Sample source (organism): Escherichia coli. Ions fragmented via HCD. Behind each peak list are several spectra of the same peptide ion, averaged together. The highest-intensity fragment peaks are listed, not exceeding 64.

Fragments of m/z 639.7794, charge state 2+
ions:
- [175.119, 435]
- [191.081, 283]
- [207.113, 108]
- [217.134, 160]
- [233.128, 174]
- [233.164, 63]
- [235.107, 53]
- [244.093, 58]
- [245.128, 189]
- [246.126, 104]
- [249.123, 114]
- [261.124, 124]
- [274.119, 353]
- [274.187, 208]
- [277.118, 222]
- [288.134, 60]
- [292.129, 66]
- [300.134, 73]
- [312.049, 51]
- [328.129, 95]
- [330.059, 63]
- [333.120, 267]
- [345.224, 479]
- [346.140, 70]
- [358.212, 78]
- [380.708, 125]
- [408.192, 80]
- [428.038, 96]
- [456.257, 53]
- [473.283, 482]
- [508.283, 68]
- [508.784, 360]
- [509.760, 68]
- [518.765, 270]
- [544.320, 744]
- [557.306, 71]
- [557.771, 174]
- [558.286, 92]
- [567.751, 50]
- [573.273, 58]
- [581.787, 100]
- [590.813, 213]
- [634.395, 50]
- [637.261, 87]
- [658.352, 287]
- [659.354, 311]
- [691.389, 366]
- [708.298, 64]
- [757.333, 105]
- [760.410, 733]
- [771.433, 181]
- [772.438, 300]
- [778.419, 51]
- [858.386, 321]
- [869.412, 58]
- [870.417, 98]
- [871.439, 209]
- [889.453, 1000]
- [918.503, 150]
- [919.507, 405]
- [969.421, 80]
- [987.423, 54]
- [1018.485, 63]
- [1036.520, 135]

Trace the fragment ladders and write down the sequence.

The precursor's neutral mass is 1277.544 Da, given m/z 639.7794 and charge 2+.

For the y series, read from the C-terminus and start from water plus a proton (19.018):
y1 175.119: +156.101 = R
y2 274.187: +99.068 = V
y3 345.224: +71.037 = A
y4 473.283: +128.059 = Q
y5 544.320: +71.037 = A
y6 691.389: +147.069 = F
y7 858.386: +166.997 = S(+79.97)
y8 987.423: +129.037 = E
Last y ion to MH+: 291.13 = a gap (could be Q + Y, in either order)

Sequence with mass gaps: {291.13}ES[Phospho]FAQAVR.

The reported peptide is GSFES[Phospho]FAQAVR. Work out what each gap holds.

The gap of 291.13 is GSF, calculated 291.122.
The whole peptide comes to 1277.544 Da, against 1277.544 measured.

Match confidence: 99%
Ion assignments: 889.453 (y8-H3PO4+); 544.320 (y5+); 760.410 (y7-H3PO4+); 473.283 (y4+); 345.224 (y3+); 175.119 (y1+); 691.389 (y6+); 274.119 (b3-H2O+); 858.386 (y7+); 518.765 (y9-H3PO4++); 277.118 (internal FE); 274.187 (y2+); 1036.520 (y9-H3PO4+); 380.708 (y7-H3PO4++); 249.123 (internal FE-CO); 207.113 (internal SF-CO); 637.261 (b6-H3PO4+); 969.421 (y8-H2O+); 292.129 (b3+); 708.298 (b7-H3PO4+); 987.423 (y8+); 235.107 (internal SF); 456.257 (y4-NH3+); 567.751 (y9++)